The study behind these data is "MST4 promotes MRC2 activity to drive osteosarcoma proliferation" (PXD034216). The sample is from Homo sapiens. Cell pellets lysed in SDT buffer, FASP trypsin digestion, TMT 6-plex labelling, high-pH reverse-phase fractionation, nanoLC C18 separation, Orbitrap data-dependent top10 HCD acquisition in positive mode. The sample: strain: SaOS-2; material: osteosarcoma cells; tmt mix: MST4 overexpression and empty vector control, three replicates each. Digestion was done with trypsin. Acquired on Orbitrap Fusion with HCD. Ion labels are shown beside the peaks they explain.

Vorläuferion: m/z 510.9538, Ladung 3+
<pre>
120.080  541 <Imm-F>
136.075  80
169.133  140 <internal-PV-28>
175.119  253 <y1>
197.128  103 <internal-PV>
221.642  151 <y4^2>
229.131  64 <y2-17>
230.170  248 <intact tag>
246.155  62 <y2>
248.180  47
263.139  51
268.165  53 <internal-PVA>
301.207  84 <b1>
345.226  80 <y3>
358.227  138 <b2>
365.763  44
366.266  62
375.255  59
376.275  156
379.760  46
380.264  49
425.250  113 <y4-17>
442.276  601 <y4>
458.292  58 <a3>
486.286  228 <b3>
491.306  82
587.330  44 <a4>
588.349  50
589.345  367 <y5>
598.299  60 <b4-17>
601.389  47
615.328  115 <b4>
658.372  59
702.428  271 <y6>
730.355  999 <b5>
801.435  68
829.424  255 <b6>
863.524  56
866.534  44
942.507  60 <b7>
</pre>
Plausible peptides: {"[TMT6plex]-AGQEDVLFPVAR": "99%"}
PTMs: a TMT 6/10/11-plex tag on the N-terminus; Precursor mass error: -0.6 ppm; Backbone bonds with an ion: 11 of 11; Protein: Alanine--tRNA ligase, mitochondrial (AARS2, Q5JTZ9); Location: 581-592; Species: Homo sapiens; Observed mass: 1529.840 Da; Residues the ladder does not order: none